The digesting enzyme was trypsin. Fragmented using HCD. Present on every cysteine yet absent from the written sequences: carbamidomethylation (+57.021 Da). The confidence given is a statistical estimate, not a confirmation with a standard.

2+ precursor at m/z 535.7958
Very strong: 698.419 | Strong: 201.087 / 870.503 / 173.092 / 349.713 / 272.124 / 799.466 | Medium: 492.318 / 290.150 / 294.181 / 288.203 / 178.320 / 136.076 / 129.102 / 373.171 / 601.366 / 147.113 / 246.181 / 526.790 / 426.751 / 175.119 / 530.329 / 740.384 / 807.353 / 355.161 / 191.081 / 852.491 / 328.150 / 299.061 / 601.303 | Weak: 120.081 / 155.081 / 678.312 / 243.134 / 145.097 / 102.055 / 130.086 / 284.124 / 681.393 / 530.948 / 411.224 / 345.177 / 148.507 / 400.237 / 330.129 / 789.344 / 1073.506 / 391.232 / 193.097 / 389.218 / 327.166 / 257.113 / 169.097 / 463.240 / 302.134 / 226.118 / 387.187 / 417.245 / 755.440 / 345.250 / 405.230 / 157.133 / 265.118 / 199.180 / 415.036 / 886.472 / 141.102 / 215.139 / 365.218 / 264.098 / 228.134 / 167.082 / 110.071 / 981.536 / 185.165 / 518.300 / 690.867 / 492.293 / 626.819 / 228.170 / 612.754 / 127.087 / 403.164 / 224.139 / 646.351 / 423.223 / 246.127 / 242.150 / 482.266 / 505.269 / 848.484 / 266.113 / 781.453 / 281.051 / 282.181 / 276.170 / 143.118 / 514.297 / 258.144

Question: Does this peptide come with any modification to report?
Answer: No, there is none to report.

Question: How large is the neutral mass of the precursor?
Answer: The m/z less the proton mass (1.00728), all multiplied by 2, is 1069.577 Da.

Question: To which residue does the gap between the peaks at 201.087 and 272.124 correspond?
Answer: Here the gap is 71.037, a match for alanine (A) with its residue mass of 71.037.

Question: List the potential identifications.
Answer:
* AEATPALEIR [confident]

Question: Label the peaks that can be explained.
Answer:
m/z 175.119: y1
m/z 288.203: y2
m/z 417.245: y3
m/z 530.329: y4
m/z 601.366: y5
m/z 698.419: y6
m/z 349.713: y6^2+
m/z 799.466: y7
m/z 400.237: y7^2+
m/z 870.503: y8
m/z 201.087: b2
m/z 272.124: b3
m/z 373.171: b4
m/z 681.393: y6-NH3
m/z 781.453: y7-H2O
m/z 391.232: y7-H2O^2+
m/z 852.491: y8-H2O
m/z 426.751: y8-H2O^2+
m/z 981.536: y9-H2O
m/z 355.161: b4-H2O
m/z 173.092: a2
m/z 345.177: a4
m/z 526.790: precursor-H2O^2+
m/z 141.102: internal PA-CO
m/z 169.097: internal PA
m/z 215.139: internal LE-CO
m/z 243.134: internal LE
m/z 282.181: internal PAL
m/z 284.124: internal EAT-H2O
m/z 302.134: internal EAT
m/z 411.224: internal PALE
m/z 102.055: immonium E